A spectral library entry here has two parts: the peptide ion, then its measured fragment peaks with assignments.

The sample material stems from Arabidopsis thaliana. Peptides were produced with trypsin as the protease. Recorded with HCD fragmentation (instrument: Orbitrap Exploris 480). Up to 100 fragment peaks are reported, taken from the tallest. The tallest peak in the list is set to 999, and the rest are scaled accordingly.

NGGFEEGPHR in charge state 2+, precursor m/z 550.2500
(129.102,999)
(120.081,820) (Imm-F)
(724.336,782) (y(6))
(175.119,709) (y(1))
(172.072,709) (b(2))
(466.253,633) (y(4))
(147.113,579)
(486.264,571)
(595.296,484) (y(5))
(136.075,472)
(229.092,468) (b(3))
(130.086,384)
(928.431,328) (y(8))
(257.124,308)
(533.221,296)
(294.180,249)
(144.076,233) (a(2))
(409.234,220) (y(3))
(995.438,218)
(195.090,214)
(767.363,212)
(169.099,202)
(810.089,200)
(706.335,198) (y(6)-H2O)
(203.946,182)
Chance of being right: 99%

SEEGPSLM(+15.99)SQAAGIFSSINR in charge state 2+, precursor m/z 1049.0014
(1250.661,999) (y(12))
(1251.642,767)
(1035.562,744) (y(10))
(893.483,702) (y(8))
(723.378,688) (y(6))
(964.522,560) (y(9))
(1397.678,456) (y(13))
(1333.679,433) (y(13)-CH4SO)
(576.308,332) (y(5))
(175.118,315) (y(1))
(848.426,276) (y(16)++ iso1)
(489.274,259) (y(4))
(1334.699,251)
(120.081,242) (Imm-F)
(1164.608,235)
(147.113,233)
(1163.618,222) (y(11))
(847.927,222) (y(16)++)
(129.102,219)
(985.513,213)
(289.162,193) (y(2))
(1141.137,175)
(1185.884,167)
(876.438,166) (y(17)++)
(1232.051,157)
(466.227,153)
(217.083,148) (b(2))
(268.943,132)
(530.251,126)
Chance of being right: 99%

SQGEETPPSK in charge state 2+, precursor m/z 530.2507
(136.076,999)
(147.113,708) (y(1))
(129.102,574) (y(1)-H2O)
(310.176,548)
(367.197,449)
(428.252,424) (y(4))
(844.406,275) (y(8))
(130.086,227) (y(1)-NH3)
(216.099,187) (b(2))
(175.119,182)
(221.092,148)
(181.061,109)
(258.145,101)
(303.178,100)
(275.170,92)
(244.165,91)
(384.155,89) (b(4)-H2O)
(292.165,84)
(131.082,80)
(489.706,69)
(521.754,61)
(159.076,61)
(257.162,60)
(841.361,60)
(141.066,59)
(300.157,58)
(242.150,56)
(318.175,55)
(658.337,54) (y(6))
(512.252,53)
(331.197,48) (y(3))
(310.135,45)
(129.091,44)
(339.132,44)
(158.093,44)
(540.233,44)
(640.332,43) (y(6)-H2O)
(185.092,43)
(978.419,43)
(840.343,42)
(481.195,41)
(234.145,40) (y(2))
(201.122,40)
(480.707,39)
(513.313,39)
(977.416,38)
(787.380,37) (y(7))
(520.745,36)
(201.086,36)
(204.133,36)
(157.096,35)
(188.103,35) (a(2))
(248.161,35)
(193.097,34)
(842.339,34)
(171.077,33)
(955.455,33)
(239.113,32)
(186.087,31)
(499.246,31)
(188.784,31)
(301.150,31)
(410.243,30) (y(4)-H2O)
(576.268,30)
(641.283,30)
(186.123,28)
(198.086,27) (b(2)-H2O)
(232.140,26)
(157.438,25)
(384.218,24)
(223.109,24)
(168.754,23)
(129.113,21)
Chance of being right: 99%

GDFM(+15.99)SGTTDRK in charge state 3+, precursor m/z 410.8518
(120.081,999) (Imm-F)
(522.235,826)
(129.102,789) (y(1)-H2O)
(458.236,679)
(159.077,592)
(571.321,518)
(159.113,499)
(187.072,477)
(175.119,471)
(127.050,443)
(141.066,422)
(147.113,411) (y(1))
(521.763,353)
(635.316,353)
(136.076,341)
(143.118,310)
(764.393,290) (y(7))
(214.087,281)
(451.197,276)
(130.086,252) (y(1)-NH3)
(379.195,235)
(145.061,214) (a(2))
(173.056,213) (b(2))
(684.332,208)
(373.695,190) (y(7)-H2O++)
(387.198,180)
(258.157,175)
(677.357,169) (y(6))
(520.234,157)
(303.176,155)
(545.306,155)
(633.322,154)
(587.282,149)
(303.213,138) (y(2))
(416.264,137)
(235.108,135)
(382.698,130) (y(7)++)
(143.082,129)
(456.214,129) (y(8)++)
(173.128,121)
(157.134,115)
(187.107,110)
(636.306,104)
(322.154,104)
(294.144,102)
(197.129,98)
(171.113,97)
(318.162,95)
(765.385,92)
(651.276,88)
(207.113,86)
(519.289,86) (y(4))
(272.170,83)
(405.203,83)
(674.347,82)
(486.239,82)
(226.119,79)
(283.170,77)
(418.242,76) (y(3))
(497.747,76) (y(9)-CH4SO++)
(185.128,72)
(572.317,71)
(544.363,70)
(189.087,70)
(145.097,67)
(235.077,66)
(504.235,64)
(286.151,63)
(152.111,62) (y(2)++)
(201.123,61)
(656.342,61)
(346.190,61)
(124.039,60)
(402.678,60)
(300.155,60)
(159.092,59)
(746.380,59) (y(7)-H2O)
(402.201,58)
(529.748,58) (y(9)++)
(401.704,58)
(158.093,57)
(576.332,57)
(513.750,57)
(129.066,57)
(339.178,56) (y(6)++)
(634.336,55)
(310.141,55)
(274.118,55)
(187.144,55)
(620.337,55) (y(5))
(361.182,54)
(513.250,53)
(309.156,52)
(342.670,52)
(370.189,49)
(648.357,48)
(345.185,48)
(250.119,48)
(560.321,47)
(578.283,46)
Chance of being right: 99%

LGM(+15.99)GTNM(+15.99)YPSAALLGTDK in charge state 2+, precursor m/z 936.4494
(972.534,999) (y(10))
(420.210,455) (y(4))
(1135.594,317) (y(11))
(533.292,312) (y(5))
(129.102,201) (y(1)-H2O)
(646.372,198) (y(6))
(175.118,194)
(147.112,180) (y(1))
(262.139,166) (y(2))
(1396.688,119) (y(13))
(136.075,117) (Imm-Y)
(717.413,116) (y(7))
(904.938,116)
(788.441,112) (y(8))
(1491.764,106)
(262.086,105) (internal NM(+15.99))
(927.419,94)
(1397.667,93)
(1631.750,92)
(171.112,92) (b(2))
(468.293,86)
(318.148,82) (b(3))
(1288.580,82)
(954.531,82) (y(10)-H2O)
(1388.649,81)
(534.287,80)
(919.445,78)
(214.155,78)
(872.504,78)
(895.930,78)
(509.237,77)
(836.364,77)
(205.063,77) (internal GM(+15.99))
(737.287,75) (b(7))
(1330.583,75)
(826.427,74)
(363.184,73) (y(3))
(1332.685,73)
(553.336,71) (internal PSAALL)
(120.081,69)
(448.227,69)
(904.448,67) (parent-CH4SO++)
(647.361,67)
(835.343,66)
(875.461,64)
(1333.658,64)
(468.208,63)
(555.223,63)
(673.294,63) (b(7)-CH4SO)
(130.086,56) (y(1)-NH3)
(197.128,53)
(328.114,51)
(312.156,50)
(133.192,48)
Chance of being right: 99%